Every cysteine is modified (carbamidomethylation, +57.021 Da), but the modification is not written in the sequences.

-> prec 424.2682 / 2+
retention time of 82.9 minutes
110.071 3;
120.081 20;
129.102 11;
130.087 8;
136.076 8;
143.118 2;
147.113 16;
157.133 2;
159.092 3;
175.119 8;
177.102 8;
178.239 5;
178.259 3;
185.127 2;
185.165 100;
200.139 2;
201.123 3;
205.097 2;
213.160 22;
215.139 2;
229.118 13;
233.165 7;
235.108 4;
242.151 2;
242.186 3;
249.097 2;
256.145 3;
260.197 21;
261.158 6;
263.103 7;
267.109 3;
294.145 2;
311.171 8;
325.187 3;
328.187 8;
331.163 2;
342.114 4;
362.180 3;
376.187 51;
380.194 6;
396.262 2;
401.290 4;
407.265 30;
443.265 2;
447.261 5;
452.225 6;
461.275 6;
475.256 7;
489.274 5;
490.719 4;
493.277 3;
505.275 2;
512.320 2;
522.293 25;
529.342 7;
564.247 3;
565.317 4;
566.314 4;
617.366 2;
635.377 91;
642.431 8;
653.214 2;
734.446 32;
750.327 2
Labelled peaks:
147.113: y1
260.197: y2
407.265: y3
522.293: y4
635.377: y5
734.446: y6
213.160: b2
129.102: y1-H2O
130.087: y1-NH3
242.186: y2-H2O
617.366: y5-H2O
185.165: a2
201.123: int ID-CO
229.118: int ID
233.165: int FL-CO
235.108: int DF-CO
261.158: int FL
263.103: int DF
328.187: int VID
376.187: int IDF
475.256: int VIDF
489.274: int IDFL
120.081: imm(F)
Leading candidate: LVIDFLK
Confidence: 99%
Other candidates: none in contention
Modified residues: none; Elemental formula: C42H70N8O10; Precursor error: +0.4 ppm; Share of listed intensity explained: 76%; Neutral mass: 846.522 Da; Order taken from the database: none

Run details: Sample: Moorella thermoacetica ATCC 39073. Recorded for this sample: strain: ATCC 39073. Protease for the digest: trypsin. Peptides were fragmented with HCD and the spectra were recorded on Orbitrap Fusion Lumos.